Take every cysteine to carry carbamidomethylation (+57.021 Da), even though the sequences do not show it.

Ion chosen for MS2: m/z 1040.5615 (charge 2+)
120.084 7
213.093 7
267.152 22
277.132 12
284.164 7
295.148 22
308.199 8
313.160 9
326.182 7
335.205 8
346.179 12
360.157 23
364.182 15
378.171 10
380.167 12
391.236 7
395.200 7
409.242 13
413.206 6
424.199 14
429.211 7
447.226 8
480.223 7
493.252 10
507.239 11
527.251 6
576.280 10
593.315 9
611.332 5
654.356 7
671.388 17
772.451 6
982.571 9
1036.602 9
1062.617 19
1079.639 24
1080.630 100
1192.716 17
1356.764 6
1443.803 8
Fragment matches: 120.084 [imm. F] | 267.152 [a2] | 277.132 [b2-H2O] | 295.148 [b2] | 308.199 [internal LPP] | 360.157 [internal FET-H2O] | 378.171 [internal FET] | 424.199 [b3] | 654.356 [y6-NH3] | 671.388 [y6] | 772.451 [y7] | 982.571 [y9] | 1062.617 [y10-NH3] | 1079.639 [y10] | 1192.716 [y11]
Candidate peptides:
#1 FFETLSYLPPLTPSQLAR (confidence 90%)
Mods: none | Calculated mass: 2079.1041 Da | Cleavages seen: 7 of 17 | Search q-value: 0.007 | Order not shown by the fragments: T4-Y7, P10-L11, P13-R18

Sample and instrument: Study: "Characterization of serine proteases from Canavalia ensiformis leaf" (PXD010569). The material is from Canavalia ensiformis. The sample: run type: fraction series; material: leaf; extract: water extract, benzamidine-sepharose affinity eluate (serine protease enriched); fraction: gel band 2. Peptides were generated by digestion with trypsin. The mass spectrometer was Q-Tof micro.